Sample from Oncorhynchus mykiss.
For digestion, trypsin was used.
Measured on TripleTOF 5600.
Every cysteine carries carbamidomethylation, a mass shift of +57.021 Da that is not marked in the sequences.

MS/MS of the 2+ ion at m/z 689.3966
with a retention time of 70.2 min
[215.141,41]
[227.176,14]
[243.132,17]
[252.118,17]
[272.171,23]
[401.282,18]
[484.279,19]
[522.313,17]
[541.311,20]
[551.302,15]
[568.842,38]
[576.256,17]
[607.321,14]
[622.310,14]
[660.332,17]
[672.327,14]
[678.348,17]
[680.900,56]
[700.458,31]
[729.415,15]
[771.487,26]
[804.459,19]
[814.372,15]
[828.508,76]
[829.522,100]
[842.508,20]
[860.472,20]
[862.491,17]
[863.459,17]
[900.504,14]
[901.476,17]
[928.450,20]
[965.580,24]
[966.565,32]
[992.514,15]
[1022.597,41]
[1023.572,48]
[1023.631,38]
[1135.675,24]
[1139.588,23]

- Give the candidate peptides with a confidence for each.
  ELLGHGAIWLLR
Chance of being right: 90%

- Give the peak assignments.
  828.508  y7
680.900  parent-NH3 2+
215.141  a2
1022.597  y9
700.458  y5
771.487  y6
965.580  y8
1135.675  y10
401.282  y3
243.132  b2
678.348  b7
607.321  b6

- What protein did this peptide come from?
  Transposase Tc1-like domain-containing protein (A0A8C7V4S9), residues 339 to 350; it is shared, with other genes numbering 4.

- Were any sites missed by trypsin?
  None.

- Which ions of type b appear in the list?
  b2, b6 and b7.